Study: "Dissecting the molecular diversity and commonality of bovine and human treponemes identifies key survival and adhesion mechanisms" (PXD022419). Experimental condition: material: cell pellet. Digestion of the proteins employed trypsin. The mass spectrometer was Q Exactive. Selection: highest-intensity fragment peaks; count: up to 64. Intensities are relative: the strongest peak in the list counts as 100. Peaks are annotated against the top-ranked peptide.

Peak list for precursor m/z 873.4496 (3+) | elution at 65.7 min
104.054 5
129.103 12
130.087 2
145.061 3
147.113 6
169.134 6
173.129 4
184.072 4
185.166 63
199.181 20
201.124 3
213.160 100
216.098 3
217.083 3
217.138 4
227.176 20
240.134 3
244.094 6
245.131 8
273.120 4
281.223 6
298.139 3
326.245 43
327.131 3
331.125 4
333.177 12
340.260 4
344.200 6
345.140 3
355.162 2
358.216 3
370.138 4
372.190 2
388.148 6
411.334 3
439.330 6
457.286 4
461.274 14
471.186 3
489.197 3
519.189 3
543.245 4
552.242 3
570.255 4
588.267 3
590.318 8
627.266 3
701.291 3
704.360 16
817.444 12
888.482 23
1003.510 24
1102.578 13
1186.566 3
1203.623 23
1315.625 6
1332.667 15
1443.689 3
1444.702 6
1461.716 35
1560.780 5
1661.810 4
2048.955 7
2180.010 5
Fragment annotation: [(147.11, "y(1)+ +K"), (333.18, "y(3)+ +GE"), (461.27, "y(4)+ +K"), (590.32, "y(5)+ +E"), (704.36, "y(6)+ +N"), (817.44, "y(7)+ +L"), (888.48, "y(8)+ +A"), (1003.51, "y(9)+ +D"), (1102.58, "y(10)+ +V"), (1203.62, "y(11)+ +T"), (1332.67, "y(12)+ +E"), (1461.72, "y(13)+ +E"), (1560.78, "y(14)+ +V"), (2048.96, "y(20)+"), (2180.01, "y(21)+ +M"), (213.16, "b(2)+ +VI"), (326.25, "b(3)+ +I"), (439.33, "b(4)+ +L"), (129.10, "y(1)-H2O+"), (130.09, "y(1)-NH3+"), (1443.69, "y(13)-H2O+"), (185.17, "a(2)+"), (411.33, "a(4)+"), (145.06, "internal GS"), (173.13, "internal TV-CO"), (199.18, "internal II-CO"), (201.12, "internal TV"), (216.10, "internal SGA"), (217.08, "internal DT"), (217.14, "internal LM-CO"), (227.18, "internal II"), (244.09, "internal NE"), (245.13, "internal LM"), (273.12, "internal GSGA"), (331.13, "internal SGAD"), (340.26, "internal IIL"), (345.14, "internal GADT"), (358.22, "internal ILM"), (372.19, "internal NEK"), (104.05, "M immonium")]
Top hit: VIILMGSGADTVEETVDALNEKGEK
Assignment confidence: 99%
Elemental formula: C111H188N28O42S; Error: +4.3 ppm; Intensity explained: 86%; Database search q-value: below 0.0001; Observed mass: 2617.327 Da; Residues the ladder does not order: V1-I2, G6-T11, G23-E24